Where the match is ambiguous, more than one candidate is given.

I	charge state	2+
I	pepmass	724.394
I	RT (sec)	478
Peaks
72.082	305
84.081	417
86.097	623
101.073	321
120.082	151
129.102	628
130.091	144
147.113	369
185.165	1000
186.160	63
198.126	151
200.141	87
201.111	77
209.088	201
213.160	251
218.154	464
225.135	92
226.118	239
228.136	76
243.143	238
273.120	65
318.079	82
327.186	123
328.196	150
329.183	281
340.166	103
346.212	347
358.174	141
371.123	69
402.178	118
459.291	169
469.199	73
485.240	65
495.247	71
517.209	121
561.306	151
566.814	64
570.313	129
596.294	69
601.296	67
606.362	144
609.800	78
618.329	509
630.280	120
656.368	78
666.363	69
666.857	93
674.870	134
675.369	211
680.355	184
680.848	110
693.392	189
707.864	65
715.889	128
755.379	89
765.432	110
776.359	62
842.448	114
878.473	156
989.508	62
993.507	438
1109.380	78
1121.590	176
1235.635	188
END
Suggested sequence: VINKDNASFIQAK
Reliability: confident, 99%
Competing matches: none in contention
Modified residues: none; Monoisotopic mass: 1446.7831 Da; Backbone bonds with an ion: 11 of 12; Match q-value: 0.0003; Protein's organism: Apis mellifera; Precursor neutral mass: 1446.773 Da; Residues the ladder does not order: N6-A7
Annotation:
147.113 → y1
218.154 → y2
346.212 → y3
459.291 → y4
606.362 → y5
693.392 → y6
878.473 → y8
993.507 → y9
1121.590 → y10
561.306 → y10^2
1235.635 → y11
618.329 → y11^2
674.870 → y12^2
213.160 → b2
570.313 → b5
755.379 → b7
842.448 → b8
989.508 → b9
495.247 → b9^2
129.102 → y1-18
130.091 → y1-17
200.141 → y2-18
328.196 → y3-18
329.183 → y3-17
675.369 → y6-18
609.800 → y11-17^2
666.363 → b6-18
185.165 → a2
715.889 → parent-17^2
228.136 → int IN
243.143 → int NK
273.120 → int NAS
358.174 → int NKD
72.082 → imm V
84.081 → imm K-17
86.097 → imm L/I
101.073 → imm Q
120.082 → imm F

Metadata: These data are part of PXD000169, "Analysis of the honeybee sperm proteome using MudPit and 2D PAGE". The biological material was derived from Apis mellifera. Enzyme used for proteolysis: trypsin.